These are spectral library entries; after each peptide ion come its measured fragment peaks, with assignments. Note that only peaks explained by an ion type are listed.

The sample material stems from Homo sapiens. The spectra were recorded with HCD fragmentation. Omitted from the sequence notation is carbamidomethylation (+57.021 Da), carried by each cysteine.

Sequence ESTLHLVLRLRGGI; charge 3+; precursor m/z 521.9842
- 110.072   10% (imm. H)
- 189.087   7% (a2)
- 199.072   7% (b2-H2O)
- 217.080   1% (b2)
- 223.156   1% (LH-CO internal)
- 251.150   4% (LH internal)
- 300.119   6% (b3-H2O)
- 416.275   8% (y11^3+)
- 442.295   15% (y8^2+)
- 449.957   2% (y12^3+)
- 478.971   6% (y13^3+)
- 498.839   39% (y9^2+)
- 515.330   3% (y5)
- 515.980   100% (precursor-H2O^3+)
- 550.264   3% (b5-H2O)
- 558.852   2% (y10-NH3^2+)
- 567.367   63% (y10^2+)
- 623.911   18% (y11^2+)
- 665.437   2% (y12-H2O^2+)
- 674.435   29% (y12^2+)
- 717.953   11% (y13^2+)
Confidence: 99%